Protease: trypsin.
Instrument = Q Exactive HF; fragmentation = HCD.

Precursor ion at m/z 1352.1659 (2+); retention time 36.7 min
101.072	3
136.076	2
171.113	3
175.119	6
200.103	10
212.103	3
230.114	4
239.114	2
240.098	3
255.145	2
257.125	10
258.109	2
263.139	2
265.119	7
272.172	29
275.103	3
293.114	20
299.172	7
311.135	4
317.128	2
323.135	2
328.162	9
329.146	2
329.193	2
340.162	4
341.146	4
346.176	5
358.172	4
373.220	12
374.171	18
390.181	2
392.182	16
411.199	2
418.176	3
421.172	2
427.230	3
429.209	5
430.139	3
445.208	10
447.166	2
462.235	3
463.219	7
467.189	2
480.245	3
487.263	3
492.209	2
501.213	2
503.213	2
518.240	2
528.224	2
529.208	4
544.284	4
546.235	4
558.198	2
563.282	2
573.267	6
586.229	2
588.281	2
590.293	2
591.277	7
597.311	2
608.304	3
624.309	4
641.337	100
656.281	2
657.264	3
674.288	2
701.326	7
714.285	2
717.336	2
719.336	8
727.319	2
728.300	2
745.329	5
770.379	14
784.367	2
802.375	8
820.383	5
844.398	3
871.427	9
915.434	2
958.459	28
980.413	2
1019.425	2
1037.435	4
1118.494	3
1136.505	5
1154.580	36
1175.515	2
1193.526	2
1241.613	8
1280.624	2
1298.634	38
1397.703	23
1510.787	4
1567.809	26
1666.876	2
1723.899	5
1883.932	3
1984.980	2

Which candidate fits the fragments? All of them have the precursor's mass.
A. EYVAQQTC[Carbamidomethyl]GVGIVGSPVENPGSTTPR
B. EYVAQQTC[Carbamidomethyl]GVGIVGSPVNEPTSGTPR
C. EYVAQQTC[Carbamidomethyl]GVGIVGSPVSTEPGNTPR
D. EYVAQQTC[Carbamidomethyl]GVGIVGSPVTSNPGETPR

Option C: EYVAQQTC[Carbamidomethyl]GVGIVGSPVSTEPGNTPR. b and y ions with a match: 24 for A, 24 for B, 29 for C and 25 for D.

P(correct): 99%
Peak assignments: 175.119 y1, 272.172 y2, 373.220 y3, 487.263 y4, 544.284 y5, 641.337 y6, 770.379 y7, 871.427 y8, 958.459 y9, 1154.580 y11, 1241.613 y12, 1298.634 y13, 1397.703 y14, 1510.787 y15, 1567.809 y16, 1666.876 y17, 1723.899 y18, 1883.932 y19, 1984.980 y20, 293.114 b2, 392.182 b3, 463.219 b4, 591.277 b5, 719.336 b6, 820.383 b7, 980.413 b8, 1037.435 b9, 1136.505 b10, 1193.526 b11, 255.145 y2-NH3, 624.309 y6-NH3, 1280.624 y13-H2O, 275.103 b2-H2O, 374.171 b3-H2O, 445.208 b4-H2O, 573.267 b5-H2O, 701.326 b6-H2O, 802.375 b7-H2O, 1019.425 b9-H2O, 1118.494 b10-H2O, 1175.515 b11-H2O, 265.119 a2, 563.282 a5, 171.113 internal VA, 200.103 internal AQ, 212.103 internal QT-H2O, 230.114 internal QT, 257.125 internal QQ, 263.139 internal YV, 299.172 internal VAQ, 317.128 internal C[Carbamidomethyl]GV, 328.162 internal AQQ, 340.162 internal QQT-H2O, 358.172 internal QQT, 418.176 internal TC[Carbamidomethyl]GV, 427.230 internal VAQQ, 429.209 internal AQQT, 447.166 internal QTC[Carbamidomethyl]G, 462.235 internal YVAQ, 101.072 imm(Q), 136.076 imm(Y)